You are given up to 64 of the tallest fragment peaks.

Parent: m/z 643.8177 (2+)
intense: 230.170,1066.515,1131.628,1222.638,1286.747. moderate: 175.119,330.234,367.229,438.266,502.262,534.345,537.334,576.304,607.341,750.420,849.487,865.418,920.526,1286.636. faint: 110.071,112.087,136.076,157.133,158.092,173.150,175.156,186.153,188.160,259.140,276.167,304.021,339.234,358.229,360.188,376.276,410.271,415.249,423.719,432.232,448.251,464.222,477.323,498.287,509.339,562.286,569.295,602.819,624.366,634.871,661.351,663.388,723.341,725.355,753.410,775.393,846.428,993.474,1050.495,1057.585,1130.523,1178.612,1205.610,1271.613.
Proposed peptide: [TMT6plex]-QGM[Oxidation]YNATTR (0.85)
Modified residues: a TMT 6/10/11-plex tag on the N-terminus and oxidation on M3
Elemental formula: C50[13C]4H88N15[15N]O18S
Precursor error: -6.2 ppm
Cleavages seen: 7 of 8
Specificity: one end was not made by the enzyme
Order not fixed by the main ion series: A6-T7
Fragment matches:
m/z 175.119: y1+
m/z 276.167: y2+
m/z 448.251: y4+
m/z 358.229: b1+
m/z 415.249: b2+
m/z 562.286: b3+
m/z 725.355: b4+
m/z 158.092: y1-NH3+
m/z 259.140: y2-NH3+
m/z 360.188: y3-NH3+
m/z 865.418: y8-CH4SO+
m/z 498.287: b3-CH4SO+
m/z 661.351: b4-CH4SO+
m/z 775.393: b5-CH4SO+
m/z 846.428: b6-CH4SO+
m/z 993.474: b7-H2O+
m/z 330.234: a1+
m/z 1286.636: precursor+
m/z 112.087: immonium R-NH3
m/z 136.076: immonium Y
m/z 230.170: intact tag

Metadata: Biological source: Homo sapiens. Conditions of this sample: material: esophageal biopsy; multiplexed: Barrett's esophagus, paired adjacent normal and non-Barrett's control biopsies. Digestion of the proteins employed trypsin. Acquisition was done on Q Exactive HF-X. The software merged each recognised isotope cluster into one peak at charge 1.